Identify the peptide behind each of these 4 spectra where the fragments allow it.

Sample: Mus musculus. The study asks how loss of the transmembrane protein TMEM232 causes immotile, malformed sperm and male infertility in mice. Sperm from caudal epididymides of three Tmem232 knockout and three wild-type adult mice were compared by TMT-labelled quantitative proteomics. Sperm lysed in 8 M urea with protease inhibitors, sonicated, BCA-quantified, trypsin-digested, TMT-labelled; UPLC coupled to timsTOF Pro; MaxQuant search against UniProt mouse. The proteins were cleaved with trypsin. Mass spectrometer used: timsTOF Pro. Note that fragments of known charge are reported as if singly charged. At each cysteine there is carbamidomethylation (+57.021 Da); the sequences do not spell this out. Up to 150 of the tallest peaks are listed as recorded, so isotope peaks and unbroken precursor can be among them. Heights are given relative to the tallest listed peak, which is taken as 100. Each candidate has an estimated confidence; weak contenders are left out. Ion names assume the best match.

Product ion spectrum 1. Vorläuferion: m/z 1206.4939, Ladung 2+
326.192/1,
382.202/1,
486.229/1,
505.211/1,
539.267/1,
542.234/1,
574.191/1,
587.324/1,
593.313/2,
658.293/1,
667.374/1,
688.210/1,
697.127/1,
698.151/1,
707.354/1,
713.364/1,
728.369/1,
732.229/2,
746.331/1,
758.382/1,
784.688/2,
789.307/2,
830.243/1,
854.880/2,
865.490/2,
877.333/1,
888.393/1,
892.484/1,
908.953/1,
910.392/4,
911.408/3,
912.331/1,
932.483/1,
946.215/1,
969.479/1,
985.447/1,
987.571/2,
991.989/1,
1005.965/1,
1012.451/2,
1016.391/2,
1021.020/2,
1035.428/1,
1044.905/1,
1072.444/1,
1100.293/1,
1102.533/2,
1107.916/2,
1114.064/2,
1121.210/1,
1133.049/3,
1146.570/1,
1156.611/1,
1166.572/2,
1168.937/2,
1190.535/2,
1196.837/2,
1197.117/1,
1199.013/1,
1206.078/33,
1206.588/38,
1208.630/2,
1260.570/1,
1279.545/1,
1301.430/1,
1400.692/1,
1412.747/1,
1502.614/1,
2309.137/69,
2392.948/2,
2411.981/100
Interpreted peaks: y8 (910.392), b4 (382.202), b5 +C (542.234), b13 (1502.614), precursor (2411.981)
Ranking:
* NPLGCSSCYCFGVTSQCSEAK (confidence 60%)

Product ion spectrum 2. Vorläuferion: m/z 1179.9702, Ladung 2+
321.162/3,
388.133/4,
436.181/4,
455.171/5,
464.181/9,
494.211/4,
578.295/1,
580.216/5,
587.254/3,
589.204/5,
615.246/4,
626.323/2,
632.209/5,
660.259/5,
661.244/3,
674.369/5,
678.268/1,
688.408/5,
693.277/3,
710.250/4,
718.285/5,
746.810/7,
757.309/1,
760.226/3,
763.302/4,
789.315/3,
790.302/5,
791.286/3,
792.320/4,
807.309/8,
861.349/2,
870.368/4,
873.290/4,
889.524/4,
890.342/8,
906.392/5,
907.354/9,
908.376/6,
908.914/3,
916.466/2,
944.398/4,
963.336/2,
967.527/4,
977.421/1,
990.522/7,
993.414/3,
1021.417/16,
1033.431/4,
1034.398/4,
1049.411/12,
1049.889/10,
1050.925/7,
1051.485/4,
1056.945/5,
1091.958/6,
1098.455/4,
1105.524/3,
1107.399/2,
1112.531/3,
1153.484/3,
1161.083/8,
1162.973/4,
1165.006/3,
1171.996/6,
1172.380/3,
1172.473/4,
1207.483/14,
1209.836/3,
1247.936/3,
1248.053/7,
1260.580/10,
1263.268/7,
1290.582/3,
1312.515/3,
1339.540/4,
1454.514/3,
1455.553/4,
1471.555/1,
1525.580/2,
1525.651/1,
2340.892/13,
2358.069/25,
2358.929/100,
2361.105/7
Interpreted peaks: y7 (792.320), y8 +D (907.354), y10 +WN (1207.483), b6 (678.268), b7 +E (807.309), b8 +V (906.392), b9 +D (1021.417), y6-NH3 (718.285), y8-NH3 (890.342), b6-H2O (660.259), b6-NH3 (661.244), b7-H2O (789.315), b7-NH3 (790.302), a9 (993.414), precursor (2358.929)
Ranking:
* VYGNEDEVDMWNDGQDSEEK (confidence 90%)

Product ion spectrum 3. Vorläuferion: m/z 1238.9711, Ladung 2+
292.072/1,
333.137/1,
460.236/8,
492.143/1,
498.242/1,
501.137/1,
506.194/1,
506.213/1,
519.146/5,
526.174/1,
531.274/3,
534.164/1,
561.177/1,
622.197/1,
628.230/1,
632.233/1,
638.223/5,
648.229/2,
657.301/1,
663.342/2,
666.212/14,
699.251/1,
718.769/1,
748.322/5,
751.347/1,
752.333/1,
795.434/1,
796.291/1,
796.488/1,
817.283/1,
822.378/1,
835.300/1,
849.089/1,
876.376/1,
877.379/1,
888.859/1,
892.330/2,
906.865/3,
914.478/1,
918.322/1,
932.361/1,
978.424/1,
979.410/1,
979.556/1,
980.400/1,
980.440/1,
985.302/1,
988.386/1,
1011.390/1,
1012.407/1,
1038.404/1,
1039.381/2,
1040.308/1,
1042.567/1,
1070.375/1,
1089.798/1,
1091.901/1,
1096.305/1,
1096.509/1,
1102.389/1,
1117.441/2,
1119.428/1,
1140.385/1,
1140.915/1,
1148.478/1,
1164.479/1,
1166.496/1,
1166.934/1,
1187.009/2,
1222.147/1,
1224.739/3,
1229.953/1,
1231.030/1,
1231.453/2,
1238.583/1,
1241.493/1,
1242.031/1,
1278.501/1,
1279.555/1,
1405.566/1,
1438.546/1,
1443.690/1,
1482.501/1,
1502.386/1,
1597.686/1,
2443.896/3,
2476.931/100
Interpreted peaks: y4 (460.236), y5 +A (531.274), y7 +GC (748.322), y8 +E (877.379), y9 +T (978.424), y11 +GE (1164.479), y12 +N (1278.501), y13 +C (1438.546), y19++ (1117.441), b4 (519.146), b5 +F (666.212), b7 +PE (892.330), b8 +F (1039.381), b4-H2O (501.137), b12-NH3 (1482.501), a5 (638.223), precursor-H2O++ (1229.953), precursor (2476.931)
Ranking:
* DQCDFPEFCNGETEGCAPDTK (confidence 90%)

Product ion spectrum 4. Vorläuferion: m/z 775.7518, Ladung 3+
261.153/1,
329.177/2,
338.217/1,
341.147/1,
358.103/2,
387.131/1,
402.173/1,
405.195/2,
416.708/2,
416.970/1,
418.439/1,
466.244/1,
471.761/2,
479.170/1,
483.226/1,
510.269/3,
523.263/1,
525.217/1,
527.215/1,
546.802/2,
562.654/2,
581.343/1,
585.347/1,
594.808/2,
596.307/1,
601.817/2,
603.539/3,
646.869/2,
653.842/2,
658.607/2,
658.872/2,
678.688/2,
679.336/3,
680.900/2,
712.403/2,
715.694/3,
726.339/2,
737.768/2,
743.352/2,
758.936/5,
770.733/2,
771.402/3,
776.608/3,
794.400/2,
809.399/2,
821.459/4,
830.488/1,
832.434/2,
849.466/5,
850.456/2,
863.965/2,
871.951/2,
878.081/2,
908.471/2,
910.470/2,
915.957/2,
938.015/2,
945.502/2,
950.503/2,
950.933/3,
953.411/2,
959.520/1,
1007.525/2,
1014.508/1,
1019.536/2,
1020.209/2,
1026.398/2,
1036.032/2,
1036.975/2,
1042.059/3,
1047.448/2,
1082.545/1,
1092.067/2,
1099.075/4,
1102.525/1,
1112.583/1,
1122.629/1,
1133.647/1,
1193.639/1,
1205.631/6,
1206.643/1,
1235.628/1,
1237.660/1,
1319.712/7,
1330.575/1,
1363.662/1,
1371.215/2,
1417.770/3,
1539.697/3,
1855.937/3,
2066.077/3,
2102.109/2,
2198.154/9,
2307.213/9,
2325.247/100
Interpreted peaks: y2 +NK (261.153), y6 (809.399), y6++ (405.195), y7 +V (908.471), y8 +V (1007.525), y10 +DI (1235.628), y17++ (1042.059), y18++ +N (1099.075), b6 (712.403), b7 +H (849.466), b10 +IQD (1205.631), b12 +IV (1417.770), b13++ +V (758.936), b16++ +HYT (959.520), y17-NH3 (2066.077), b3-H2O (338.217), b7-NH3 (832.434), b8-NH3 (945.502), b10-NH3++ (594.808), b16-H2O++ (950.503), precursor (2325.247), b10 isotope (1206.643)
Ranking:
* KNLVEQHIQDIVVHYTFNK (confidence 99%)